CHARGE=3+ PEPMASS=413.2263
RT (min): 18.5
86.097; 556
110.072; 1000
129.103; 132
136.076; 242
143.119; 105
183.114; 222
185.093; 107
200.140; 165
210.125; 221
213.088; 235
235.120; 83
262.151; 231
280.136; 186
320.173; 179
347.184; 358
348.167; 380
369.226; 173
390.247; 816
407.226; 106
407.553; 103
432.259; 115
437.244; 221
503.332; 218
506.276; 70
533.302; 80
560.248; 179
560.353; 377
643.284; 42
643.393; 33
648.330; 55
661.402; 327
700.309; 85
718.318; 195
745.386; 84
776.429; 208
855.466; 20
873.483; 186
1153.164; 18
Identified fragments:
| m/z | ion |
|---|---|
| 390.247 | y3 +SRK |
| 503.332 | y4 +I |
| 560.353 | y5 +G |
| 661.402 | y6 +T |
| 776.429 | y7 +D |
| 873.483 | y8 +P |
| 437.244 | y8++ |
| 129.103 | y1-H2O |
| 643.393 | y6-H2O |
| 855.466 | y8-H2O |
| 210.125 | b2-H2O |
| 347.184 | b3-H2O |
| 348.167 | b3-NH3 |
| 560.248 | b5-NH3 |
| 280.136 | b5-H2O++ |
| 718.318 | b7-NH3 |
| 200.140 | a2 |
| 407.226 | p-H2O+++ |
| 407.553 | p-NH3+++ |
| 185.093 | int PD-CO |
| 213.088 | int PD |
| 235.120 | int HP |
| 86.097 | imm L/I |
| 110.072 | imm H |
Peptide candidates:
#1 QVHPDTGISRK | high
Modifications: none
Molecular formula: C52H88N18O17
Precursor error: -0.3 ppm
Matched intensity: 79%
Bond coverage: 6 of 10
Organism: Plasmodium falciparum
Order taken from the database: Q1-H3, S9-K11

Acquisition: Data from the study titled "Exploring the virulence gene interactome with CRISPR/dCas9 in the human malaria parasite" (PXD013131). Taxonomy: Plasmodium falciparum 3D7. The digest was prepared with trypsin. Mass spectrometer: Q Exactive HF-X. Fragmentation method: HCD.